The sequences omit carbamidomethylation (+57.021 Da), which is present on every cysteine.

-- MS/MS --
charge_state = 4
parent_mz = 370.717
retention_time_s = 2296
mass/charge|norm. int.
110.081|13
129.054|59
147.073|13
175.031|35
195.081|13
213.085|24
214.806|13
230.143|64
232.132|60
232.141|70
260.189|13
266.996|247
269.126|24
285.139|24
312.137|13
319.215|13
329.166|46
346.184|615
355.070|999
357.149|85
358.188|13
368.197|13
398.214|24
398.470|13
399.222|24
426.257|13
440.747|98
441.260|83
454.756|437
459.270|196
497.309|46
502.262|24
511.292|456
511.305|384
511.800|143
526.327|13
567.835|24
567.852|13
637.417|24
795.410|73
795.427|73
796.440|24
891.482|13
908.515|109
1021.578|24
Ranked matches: {"KLHFPDGILINGR": 0.99}
Mods: none
Chemical formula: C68H110N20O17
Calculated mass: 1478.8358 Da
Assigned peaks: 213.085 [int PD], 230.143 [y4(2+)], 232.141 [y2], 285.139 [int HF], 329.166 [y3-NH3], 346.184 [y3], 398.214 [b7(2+)], 399.222 [int DGIL], 441.260 [y4-H2O], 454.756 [b8(2+)], 459.270 [y4], 511.292 [b9(2+)], 511.800 [b9(2+)+i], 526.327 [b4], 567.835 [b10(2+)], 795.410 [b7], 891.482 [b8-NH3], 908.515 [b8], 1021.578 [b9]

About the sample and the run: Source species: Vitis vinifera. Apoplastic fluid from vacuum-infiltrated leaves; proteins precipitated with ammonium acetate in methanol, separated by 1D gel into two fractions, in-gel trypsin digestion; nanoLC425 Eksigent coupled to a TripleTOF 6600, search against NCBI Vitis vinifera. The sample: material: leaf apoplastic fluid; extract: apoplastic proteins, methanol/ammonium acetate precipitated, in-gel trypsin digest. Digestion protease: trypsin. Measured on TripleTOF 6600.